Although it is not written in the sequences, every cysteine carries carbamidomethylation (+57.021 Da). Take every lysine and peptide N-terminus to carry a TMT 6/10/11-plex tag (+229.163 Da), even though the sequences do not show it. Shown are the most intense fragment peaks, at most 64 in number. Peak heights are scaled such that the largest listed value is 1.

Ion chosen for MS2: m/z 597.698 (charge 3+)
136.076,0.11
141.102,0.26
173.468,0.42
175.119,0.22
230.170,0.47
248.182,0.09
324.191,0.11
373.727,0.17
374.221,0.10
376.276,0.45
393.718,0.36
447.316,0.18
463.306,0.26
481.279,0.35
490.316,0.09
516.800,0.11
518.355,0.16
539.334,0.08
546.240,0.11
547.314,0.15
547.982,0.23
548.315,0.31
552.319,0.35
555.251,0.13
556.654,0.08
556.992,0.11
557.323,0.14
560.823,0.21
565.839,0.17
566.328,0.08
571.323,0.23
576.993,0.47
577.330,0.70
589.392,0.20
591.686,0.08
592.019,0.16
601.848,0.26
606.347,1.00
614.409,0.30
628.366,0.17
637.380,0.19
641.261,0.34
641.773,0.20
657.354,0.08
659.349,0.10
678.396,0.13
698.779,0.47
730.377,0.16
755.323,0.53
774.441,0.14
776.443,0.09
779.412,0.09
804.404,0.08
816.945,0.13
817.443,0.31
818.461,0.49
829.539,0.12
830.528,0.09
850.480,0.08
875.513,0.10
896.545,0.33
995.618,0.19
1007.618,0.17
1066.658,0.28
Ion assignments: tag ion at 230.170 | y(1) at 376.276 | y(2) at 447.316 | b(5)^2+ at 481.279 | b(6)^2+ at 516.800 | y(3) at 518.355 | b(7)^2+ at 552.319 | y(4) at 589.392 | precursor-H2O^3+ at 591.686 | precursor-NH3^3+ at 592.019 | b(8)^2+ at 601.848 | b(9)-H2O^2+ at 628.366 | b(9)^2+ at 637.380 | y(7) at 830.528
Interpretation: KAMGDAAVAAAK
Probability: 0.99
PTMs: only the fixed ones
Chemical formula: C70[13C]12H142N17[15N]3O21S
Monoisotopic mass: 1790.0693 Da
Explained intensity: 22%
Backbone bonds with an ion: 7 of 11
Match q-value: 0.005
Taxon: Chlamydomonas reinhardtii

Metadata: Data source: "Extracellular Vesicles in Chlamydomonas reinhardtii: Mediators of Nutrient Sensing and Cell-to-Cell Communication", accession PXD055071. The sample analysed here came from Chlamydomonas reinhardtii. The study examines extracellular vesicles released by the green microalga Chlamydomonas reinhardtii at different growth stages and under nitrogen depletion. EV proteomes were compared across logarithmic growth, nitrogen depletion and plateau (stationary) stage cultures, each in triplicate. Recorded for this sample: material: extracellular vesicles from culture medium. Protein cleavage by trypsin. These are HCD spectra acquired on Orbitrap Fusion.